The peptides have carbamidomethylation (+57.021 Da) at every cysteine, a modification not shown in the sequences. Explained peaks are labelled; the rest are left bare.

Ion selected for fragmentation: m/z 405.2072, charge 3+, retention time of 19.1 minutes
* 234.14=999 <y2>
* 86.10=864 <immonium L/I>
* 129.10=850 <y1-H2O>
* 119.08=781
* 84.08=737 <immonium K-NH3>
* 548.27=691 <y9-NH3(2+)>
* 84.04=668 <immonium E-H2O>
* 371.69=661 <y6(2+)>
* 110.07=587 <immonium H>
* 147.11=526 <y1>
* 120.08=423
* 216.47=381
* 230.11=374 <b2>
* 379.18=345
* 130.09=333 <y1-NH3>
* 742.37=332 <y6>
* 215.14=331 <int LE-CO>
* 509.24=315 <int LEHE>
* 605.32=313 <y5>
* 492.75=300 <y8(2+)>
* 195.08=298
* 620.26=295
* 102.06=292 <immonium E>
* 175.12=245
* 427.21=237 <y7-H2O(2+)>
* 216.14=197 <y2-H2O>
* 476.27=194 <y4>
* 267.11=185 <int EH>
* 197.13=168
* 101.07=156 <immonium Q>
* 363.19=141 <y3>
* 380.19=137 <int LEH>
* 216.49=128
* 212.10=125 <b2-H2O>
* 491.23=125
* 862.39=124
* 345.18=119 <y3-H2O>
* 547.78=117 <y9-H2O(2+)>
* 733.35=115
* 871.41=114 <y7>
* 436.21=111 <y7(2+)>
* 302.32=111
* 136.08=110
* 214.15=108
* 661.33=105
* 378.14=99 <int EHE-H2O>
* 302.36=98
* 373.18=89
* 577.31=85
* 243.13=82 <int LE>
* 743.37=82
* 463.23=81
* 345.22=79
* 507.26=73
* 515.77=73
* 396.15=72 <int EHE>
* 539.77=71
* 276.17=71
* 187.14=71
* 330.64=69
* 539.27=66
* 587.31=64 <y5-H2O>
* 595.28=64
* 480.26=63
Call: TQLEHELESK, 99%
Mass error: +0.9 ppm
Backbone bonds with an ion: 8 of 9
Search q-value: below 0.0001
From protein: Axoneme-associated protein GASP-180 (QR46_0643, A0A132NZ22)
Location: 240-249
Residues the ladder does not order: T1-Q2

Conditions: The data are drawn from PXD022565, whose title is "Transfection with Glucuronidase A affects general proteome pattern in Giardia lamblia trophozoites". The sample comes from Giardia duodenalis assemblage B. Sample details: strain: WBC6; material: trophozoites; genotype: wild type (untransfected); medium: modified TYI-S-33. Protease for the digest: trypsin. Recorded with HCD fragmentation (instrument: Q Exactive HF).